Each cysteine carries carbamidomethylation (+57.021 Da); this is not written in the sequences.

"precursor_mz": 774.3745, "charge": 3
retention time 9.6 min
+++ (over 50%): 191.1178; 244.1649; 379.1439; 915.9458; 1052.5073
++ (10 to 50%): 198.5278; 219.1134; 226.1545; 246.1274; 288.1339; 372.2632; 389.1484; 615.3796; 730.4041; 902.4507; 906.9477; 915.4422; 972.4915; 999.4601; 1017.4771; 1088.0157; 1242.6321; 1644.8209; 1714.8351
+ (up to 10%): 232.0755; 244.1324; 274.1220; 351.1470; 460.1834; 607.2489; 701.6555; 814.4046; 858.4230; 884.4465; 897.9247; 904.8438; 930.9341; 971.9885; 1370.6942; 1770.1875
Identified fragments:
ion	m/z
y2	244.16
y3	372.26
y5	615.38
y6	730.40
y8	902.45
y9	1017.48
y11	1242.63
y16	1714.84
y17++	915.44
y18++	971.99
b2	219.11
b3	379.14
b5	607.25
b20++	1088.02
y2-H2O	226.15
y8-H2O	884.45
y9-H2O	999.46
y17-NH3++	906.95
a2	191.12
a3	351.15
AC internal	232.08
CL-CO internal	246.13
CL internal	274.12
CLD internal	389.15
ACLD internal	460.18
Match: FACLDATGDKPKDGDDKDKPK 99%
Mods: only the fixed ones
Elemental formula: C98H157N27O36S
Calculated monoisotopic mass: 2320.1005 Da
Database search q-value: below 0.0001
Protein match: Autophagy-related protein 27 (SMACR_07783, A0A8S8ZI10)
Species: Sordaria macrospora
Precursor neutral mass: 2320.102 Da
Residues the ladder does not order: F1-A2, A6-K10, P11-K12, G14-D15, K17-D18

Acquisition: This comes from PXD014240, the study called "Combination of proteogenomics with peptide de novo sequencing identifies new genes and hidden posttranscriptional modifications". The sample is from Sordaria macrospora. Sample conditions: strain: R19027 (wild type); genotype: wild type; genome: PRJNA391581; material: mycelium; time: 7 days; medium: BMM liquid medium; method: trypsin digestion, pH 8. Protease used: trypsin.